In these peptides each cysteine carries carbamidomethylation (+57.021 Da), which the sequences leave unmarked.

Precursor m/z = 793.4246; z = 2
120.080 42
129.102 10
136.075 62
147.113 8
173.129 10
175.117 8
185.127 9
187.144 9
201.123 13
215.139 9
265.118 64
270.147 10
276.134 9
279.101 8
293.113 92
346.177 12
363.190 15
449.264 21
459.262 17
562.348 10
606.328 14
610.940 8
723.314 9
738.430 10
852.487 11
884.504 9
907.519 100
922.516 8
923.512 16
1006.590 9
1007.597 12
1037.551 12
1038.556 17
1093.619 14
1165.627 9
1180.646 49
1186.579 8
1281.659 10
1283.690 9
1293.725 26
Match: YEISSVPTFLFFK(+8)
Confidence: 0.99
Lower-ranked matches: none close
PTMs: a heavy SILAC label on K13
Theoretical neutral mass: 1584.8319 Da
Error: +1.7 ppm
Bond coverage: 7 of 12
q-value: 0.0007
Protein: Glutaredoxin-3 (GLRX3, O76003)
Order not fixed by the main ion series: Y1-E2, P7-F9, F11-K13
Fragment assignments:
y3 449.264
y4 562.348
y7 907.519
y8 1006.590
y9 1093.619
y10 1180.646
y11 1293.725
b2 293.113
a2 265.118
int(IS-CO) 173.129
int(IS) 201.123
int(PTF) 346.177
int(PTFL) 459.262
int(PTFLF) 606.328
imm F 120.080
imm Y 136.075

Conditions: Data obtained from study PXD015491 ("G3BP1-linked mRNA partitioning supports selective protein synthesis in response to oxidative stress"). Organism(s): Homo sapiens. The study asks how the stress granule nucleator G3BP1 partitions mRNAs and proteins under arsenite-induced oxidative stress in prostate cancer PC-3 cells. For proteomics, APEX proximity labelling compared heavy SILAC cells expressing APEX-G3BP1 with light SILAC cells expressing empty APEX vector, with or without arsenite. Biotinylated proteins were pulled down with streptavidin and the light and heavy samples were mixed per run. Conditions of this sample: strain: PC-3; material: cells; extract: streptavidin pull-down of APEX-biotinylated proteins; silac mix: light empty-vector APEX control and heavy APEX-G3BP1. The peptides come from proteins digested with trypsin. Fragmentation: HCD; instrument: Orbitrap Fusion Lumos.